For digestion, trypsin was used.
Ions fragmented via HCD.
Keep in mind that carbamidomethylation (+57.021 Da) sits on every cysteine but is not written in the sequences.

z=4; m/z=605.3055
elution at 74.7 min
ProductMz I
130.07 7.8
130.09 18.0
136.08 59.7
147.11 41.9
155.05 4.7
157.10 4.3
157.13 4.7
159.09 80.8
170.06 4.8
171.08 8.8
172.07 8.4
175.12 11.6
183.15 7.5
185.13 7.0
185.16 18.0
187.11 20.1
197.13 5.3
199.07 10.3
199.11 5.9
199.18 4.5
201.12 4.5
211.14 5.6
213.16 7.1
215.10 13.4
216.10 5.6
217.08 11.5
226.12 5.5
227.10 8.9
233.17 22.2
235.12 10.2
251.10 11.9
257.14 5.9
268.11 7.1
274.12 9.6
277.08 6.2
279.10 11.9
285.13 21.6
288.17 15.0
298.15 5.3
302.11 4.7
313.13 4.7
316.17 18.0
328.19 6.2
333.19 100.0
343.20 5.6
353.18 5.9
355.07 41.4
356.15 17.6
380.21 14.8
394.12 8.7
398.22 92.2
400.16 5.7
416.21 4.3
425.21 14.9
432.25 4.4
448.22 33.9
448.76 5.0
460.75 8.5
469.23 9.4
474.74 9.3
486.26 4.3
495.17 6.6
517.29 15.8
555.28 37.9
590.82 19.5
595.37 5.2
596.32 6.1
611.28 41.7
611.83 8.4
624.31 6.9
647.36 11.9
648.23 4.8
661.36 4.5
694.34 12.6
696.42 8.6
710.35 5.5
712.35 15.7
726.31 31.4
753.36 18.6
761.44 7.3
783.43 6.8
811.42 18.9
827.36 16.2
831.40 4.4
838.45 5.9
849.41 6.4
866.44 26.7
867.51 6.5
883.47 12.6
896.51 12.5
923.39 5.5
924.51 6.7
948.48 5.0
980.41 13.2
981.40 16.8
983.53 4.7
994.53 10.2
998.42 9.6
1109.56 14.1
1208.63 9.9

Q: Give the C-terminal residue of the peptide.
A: Lysine [K].

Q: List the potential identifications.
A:
1) LFHPEELKDVIVGNTDYDWK (confidence 99%)

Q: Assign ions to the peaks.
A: y1-NH3 (130.09) | immonium Y (136.08) | y1 (147.11) | int. VG (157.10) | immonium W (159.09) | int. GN (172.07) | int. VI-CO (185.16) | int. DV-CO (187.11) | int. TD-H2O (199.07) | int. PE-CO (199.11) | int. VI (213.16) | int. DV (215.10) | y3-NH3++ (216.10) | int. TD (217.08) | int. PE (227.10) | a2 (233.17) | int. HP (235.12) | int. DY-CO (251.10) | int. FH-CO (257.14) | int. DW-CO (274.12) | int. DY (279.10) | int. FH (285.13) | int. DW (302.11) | y2-NH3 (316.17) | int. DVI (328.19) | y2 (333.19) | int. KDV (343.20) | int. PEE (356.15) | b3-H2O (380.21) | int. DYD (394.12) | b3 (398.22) | y3 (448.22) | int. PEEL (469.23) | int. ELKD (486.26) | int. TDYD (495.17) | b9++ (555.28) | a5 (596.32) | y4 (611.28) | b5 (624.31) | b11++ (661.36) | int. PEELKD (712.35) | y5 (726.31) | b6 (753.36) | y6 (827.36) | a7 (838.45) | b7 (866.44) | y7-H2O (923.39) | y8-H2O (980.41) | y8-NH3 (981.40) | b8 (994.53) | y8 (998.42) | b9 (1109.56) | b10 (1208.63)

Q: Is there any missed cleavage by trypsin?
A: Count: 1. Location: after K8.

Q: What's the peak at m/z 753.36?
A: m/z 753.36 is identified as b6, representing the first 6 residues (LFHPEE), charge 1+.

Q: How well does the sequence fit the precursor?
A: A theoretical m/z of 605.3049 puts the error at +1.1 ppm.

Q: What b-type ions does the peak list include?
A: b3, b5, b6, b7, b8, b9, b10 and b11.